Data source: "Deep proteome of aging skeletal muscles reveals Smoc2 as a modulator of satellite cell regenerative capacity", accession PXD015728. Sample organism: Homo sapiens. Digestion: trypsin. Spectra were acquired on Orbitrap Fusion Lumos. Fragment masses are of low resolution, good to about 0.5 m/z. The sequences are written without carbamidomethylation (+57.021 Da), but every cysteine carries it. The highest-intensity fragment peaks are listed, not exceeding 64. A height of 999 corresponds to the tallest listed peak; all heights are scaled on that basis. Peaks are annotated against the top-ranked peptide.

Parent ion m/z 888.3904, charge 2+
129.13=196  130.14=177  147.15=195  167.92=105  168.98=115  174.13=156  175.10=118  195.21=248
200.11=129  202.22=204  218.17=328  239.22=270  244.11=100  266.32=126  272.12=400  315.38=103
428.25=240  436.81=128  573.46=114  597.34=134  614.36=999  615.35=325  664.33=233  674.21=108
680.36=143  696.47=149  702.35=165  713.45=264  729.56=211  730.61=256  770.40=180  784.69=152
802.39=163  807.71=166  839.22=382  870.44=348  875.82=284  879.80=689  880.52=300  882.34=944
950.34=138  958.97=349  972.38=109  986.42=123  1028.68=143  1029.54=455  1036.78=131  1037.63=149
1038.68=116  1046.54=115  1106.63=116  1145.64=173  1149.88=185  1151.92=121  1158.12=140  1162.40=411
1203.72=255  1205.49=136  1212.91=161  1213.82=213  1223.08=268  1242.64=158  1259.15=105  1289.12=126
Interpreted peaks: 174.13: a3; 202.22: b3; 272.12: y2; 428.25: y3; 573.46: y10^2; 597.34: y5-NH3; 614.36: y5; 615.35: y5 iso1; 702.35: y13^2 or a9; 713.45: b9-NH3; 729.56: y6; 770.40: b10-NH3; 879.80: precursor-H2O^2; 972.38: y8-NH3; 1029.54: b12-H2O or y9-NH3; 1046.54: y9; 1145.64: y10; 1162.40: b13; 1242.64: y11-NH3
Peptide: GGSNGGSNVGMEDGERPR [very strong, 99%]
Modified residues: none
Elemental formula: C67H110N26O29S
Mass error: +0.5 ppm
Share of listed intensity explained: 38%
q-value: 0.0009
From protein: Protein PRRC2A (PRRC2A, P48634)
Location: 1224-1241
Taxon: Homo sapiens
Observed mass: 1774.766 Da